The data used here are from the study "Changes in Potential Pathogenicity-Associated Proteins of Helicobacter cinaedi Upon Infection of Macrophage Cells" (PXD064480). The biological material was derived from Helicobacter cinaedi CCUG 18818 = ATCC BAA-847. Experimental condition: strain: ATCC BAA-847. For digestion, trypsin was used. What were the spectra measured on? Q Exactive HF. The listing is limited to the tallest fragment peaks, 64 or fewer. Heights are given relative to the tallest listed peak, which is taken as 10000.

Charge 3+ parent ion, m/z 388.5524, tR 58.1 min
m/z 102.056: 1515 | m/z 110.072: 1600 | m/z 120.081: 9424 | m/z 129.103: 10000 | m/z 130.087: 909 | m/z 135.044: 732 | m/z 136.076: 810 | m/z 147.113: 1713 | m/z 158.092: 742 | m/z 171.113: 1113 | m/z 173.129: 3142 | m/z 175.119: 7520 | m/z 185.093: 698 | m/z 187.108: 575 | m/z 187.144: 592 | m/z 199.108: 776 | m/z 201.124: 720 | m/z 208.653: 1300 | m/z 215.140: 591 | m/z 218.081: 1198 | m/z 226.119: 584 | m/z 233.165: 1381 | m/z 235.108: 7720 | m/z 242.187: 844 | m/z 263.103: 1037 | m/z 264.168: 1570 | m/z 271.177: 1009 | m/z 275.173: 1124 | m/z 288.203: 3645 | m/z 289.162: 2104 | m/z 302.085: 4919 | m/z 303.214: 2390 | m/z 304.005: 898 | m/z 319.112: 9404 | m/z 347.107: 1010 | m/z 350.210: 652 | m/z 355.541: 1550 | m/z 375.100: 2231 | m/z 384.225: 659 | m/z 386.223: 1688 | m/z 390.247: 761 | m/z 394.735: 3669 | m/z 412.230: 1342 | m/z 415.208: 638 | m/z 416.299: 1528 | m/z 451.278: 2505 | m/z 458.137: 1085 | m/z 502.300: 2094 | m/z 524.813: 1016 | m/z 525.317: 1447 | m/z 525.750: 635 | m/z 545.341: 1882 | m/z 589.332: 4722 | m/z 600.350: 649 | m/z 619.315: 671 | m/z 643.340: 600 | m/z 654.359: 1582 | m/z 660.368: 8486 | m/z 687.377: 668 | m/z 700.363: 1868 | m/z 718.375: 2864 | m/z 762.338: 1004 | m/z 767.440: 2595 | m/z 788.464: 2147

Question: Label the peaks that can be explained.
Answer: [(175.119, "y1 +R"), (303.214, "y2 +K"), (416.299, "y3 +I"), (208.653, "y3²⁺"), (545.341, "y4 +E"), (660.368, "y5 +D"), (788.464, "y6 +K"), (394.735, "y6²⁺"), (451.278, "y7²⁺ +L"), (524.813, "y8²⁺ +F"), (350.210, "y8³⁺"), (263.103, "b2 +N[Deamidated]F"), (619.315, "b5 +LKD"), (158.092, "y1-NH3"), (264.168, "y4-H2O²⁺"), (643.340, "y5-NH3"), (386.223, "y6-NH3²⁺"), (235.108, "a2"), (242.187, "internal-LK"), (102.056, "immonium E"), (120.081, "immonium F")]

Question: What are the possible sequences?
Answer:
1) N[Deamidated]FLKDEIKR (confidence 99%)